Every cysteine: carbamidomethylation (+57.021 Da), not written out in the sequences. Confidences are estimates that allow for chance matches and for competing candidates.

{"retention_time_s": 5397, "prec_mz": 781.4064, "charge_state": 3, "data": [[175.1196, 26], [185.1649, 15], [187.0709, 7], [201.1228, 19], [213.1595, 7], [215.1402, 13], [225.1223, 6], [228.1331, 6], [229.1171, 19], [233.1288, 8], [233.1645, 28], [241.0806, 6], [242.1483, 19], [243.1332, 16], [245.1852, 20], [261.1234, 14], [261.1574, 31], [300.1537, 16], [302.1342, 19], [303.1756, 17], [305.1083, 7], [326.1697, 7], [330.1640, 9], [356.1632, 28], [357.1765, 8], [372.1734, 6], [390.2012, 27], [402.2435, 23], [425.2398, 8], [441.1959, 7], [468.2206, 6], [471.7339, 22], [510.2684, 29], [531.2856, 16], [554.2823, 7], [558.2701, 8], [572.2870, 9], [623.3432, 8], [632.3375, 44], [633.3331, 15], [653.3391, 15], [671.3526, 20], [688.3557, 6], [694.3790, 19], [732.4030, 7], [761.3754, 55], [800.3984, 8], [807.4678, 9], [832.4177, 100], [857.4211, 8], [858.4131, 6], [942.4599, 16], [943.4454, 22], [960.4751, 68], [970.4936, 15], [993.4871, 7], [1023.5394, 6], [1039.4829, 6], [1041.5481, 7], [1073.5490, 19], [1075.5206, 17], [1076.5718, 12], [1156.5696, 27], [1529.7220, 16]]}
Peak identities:
175.12 y1 +R
303.18 y2 +Q
402.24 y3 +V
531.29 y4 +E
632.34 y5 +T
761.38 y6 +E
832.42 y7 +A
960.48 y8 +Q
1073.55 y9 +L
229.12 b2 +LD
572.29 b5 +LTE
671.35 b6 +V
800.40 b7 +E
857.42 b8 +G
970.49 b9 +L
1041.55 b10 +A
1156.57 b11 +D
942.46 y8-H2O
943.45 y8-NH3
471.73 y8-H2O++
425.24 b4-H2O
554.28 b5-H2O
653.34 b6-H2O
1023.54 b10-H2O
201.12 a2
187.07 int(EG)
228.13 int(VQ)
242.15 int(LQ)
300.15 int(EGL)
302.13 int(AET)
330.16 int(DLT)
357.18 int(EVQ)
Peptide call: LDLTEVEGLADLLQAETEVQR
Certainty: firm, 99%
Chemical formula: C100H168N26O38 | Calculated mass: 2341.2013 Da | Share of listed intensity explained: 62% | From protein: tRNA modification GTPase GTPBP3, mitochondrial (PSYICH_LOCUS10594, A0A9P0GBS5) | Taxon: Psylliodes chrysocephalus | Neutral mass: 2341.197 Da

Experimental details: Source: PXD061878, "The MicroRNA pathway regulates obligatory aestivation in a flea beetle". Sample species: Psylliodes chrysocephalus. Sample conditions: material: whole body, adult females (pool of 4). The proteins had been digested by trypsin. Spectra were acquired by HCD fragmentation; the instrument was Q Exactive.